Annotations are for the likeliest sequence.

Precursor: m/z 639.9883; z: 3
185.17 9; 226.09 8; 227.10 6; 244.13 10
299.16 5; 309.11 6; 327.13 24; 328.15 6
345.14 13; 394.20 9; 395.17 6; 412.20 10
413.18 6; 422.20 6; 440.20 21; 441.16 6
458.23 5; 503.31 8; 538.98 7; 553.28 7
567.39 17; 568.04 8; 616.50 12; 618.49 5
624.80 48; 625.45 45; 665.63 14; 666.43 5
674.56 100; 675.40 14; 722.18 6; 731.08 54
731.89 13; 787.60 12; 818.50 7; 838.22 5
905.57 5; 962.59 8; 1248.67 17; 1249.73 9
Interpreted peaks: y4 at 503.31; y5 at 618.49; y7 at 818.50; y8 at 905.57; y9 at 962.59; y10++ at 538.98; y11++ at 567.39; y12 at 1248.67; y12++ at 624.80; y13++ at 674.56; y14++ at 731.08; y15++ at 787.60; y16++ at 838.22; b2 at 244.13; b3 at 345.14; b4 at 458.23; b2-H2O at 226.09; b3-H2O at 327.13; b4-H2O at 440.20; b5-H2O at 553.28; y12 iso1 at 1249.73
Shortlist:
1) ENTIIVDGNGSAEDIKSR	99%
Molecular formula: C78H132N24O32 | Error: -0.5 ppm | Cleavages seen: 12 of 17 | Protein match: Chaperonin GroEL (groEL, B8I5W0) | Residues whose order the peaks leave open: E1-N2, A12-E13, I15-R18

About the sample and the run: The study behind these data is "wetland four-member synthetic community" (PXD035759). The digestion used trypsin. Tandem mass spectra were obtained on LTQ Orbitrap Elite by means of HCD fragmentation. Expect fragment mass errors of up to 0.5 m/z.